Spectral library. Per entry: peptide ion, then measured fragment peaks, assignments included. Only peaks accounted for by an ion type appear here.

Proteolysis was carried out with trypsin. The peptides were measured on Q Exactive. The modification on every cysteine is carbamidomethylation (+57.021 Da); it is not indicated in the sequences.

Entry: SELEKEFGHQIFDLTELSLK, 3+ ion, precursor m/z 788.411
101.0712 -> 28 "imm. Q"
110.0718 -> 46 "imm. H"
120.0813 -> 79 "imm. F"
129.1029 -> 44 "y1-H2O"
130.0868 -> 28 "y1-NH3"
147.1131 -> 39 "y1"
189.0875 -> 47 "a2"
215.1397 -> 15 "internal-LT"
217.0820 -> 100 "b2"
260.1970 -> 15 "y2"
263.1035 -> 15 "internal-FD"
330.1656 -> 23 "b3"
347.2297 -> 24 "y3"
460.3127 -> 18 "y4"
690.4023 -> 10 "y6"
780.8665 -> 20 "b13^2"
918.5098 -> 22 "y8"
1057.4916 -> 25 "b9"
1065.5847 -> 53 "y9"
1178.6509 -> 19 "y10"
1185.5668 -> 74 "b10"
Confidence: near certain, 99%